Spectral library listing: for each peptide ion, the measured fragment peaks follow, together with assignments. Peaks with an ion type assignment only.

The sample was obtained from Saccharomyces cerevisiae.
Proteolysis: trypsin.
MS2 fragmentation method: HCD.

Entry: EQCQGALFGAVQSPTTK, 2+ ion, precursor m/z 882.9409
mz=120.08 int=0.11 = immonium F
mz=129.07 int=0.15 = int(GA)
mz=129.10 int=0.17 = y1-H2O
mz=130.09 int=0.07 = y1-NH3
mz=147.11 int=0.13 = y1
mz=232.08 int=0.13 = int(QC)
mz=240.10 int=0.35 = b2-H2O
mz=248.16 int=0.07 = y2
mz=258.11 int=0.21 = b2
mz=289.10 int=0.07 = int(CQG)
mz=343.11 int=0.21 = b3-H2O
mz=360.14 int=0.18 = int(QCQ)
mz=428.26 int=0.08 = y4-H2O
mz=446.27 int=0.53 = y4
mz=471.17 int=0.13 = b4-H2O
mz=489.18 int=0.10 = b4
mz=528.19 int=0.54 = b5-H2O
mz=533.30 int=0.41 = y5
mz=599.23 int=0.36 = b6-H2O
mz=617.24 int=0.08 = b6
mz=644.33 int=0.10 = y6-NH3
mz=661.36 int=0.27 = y6
mz=712.32 int=0.13 = b7-H2O
mz=760.43 int=0.26 = y7
mz=831.46 int=0.16 = y8
mz=888.49 int=1.00 = y9
mz=1035.56 int=0.98 = y10
mz=1148.64 int=0.55 = y11
mz=1219.68 int=0.22 = y12
mz=1276.70 int=0.39 = y13
mz=1507.77 int=0.19 = y15
ID confidence: 0.99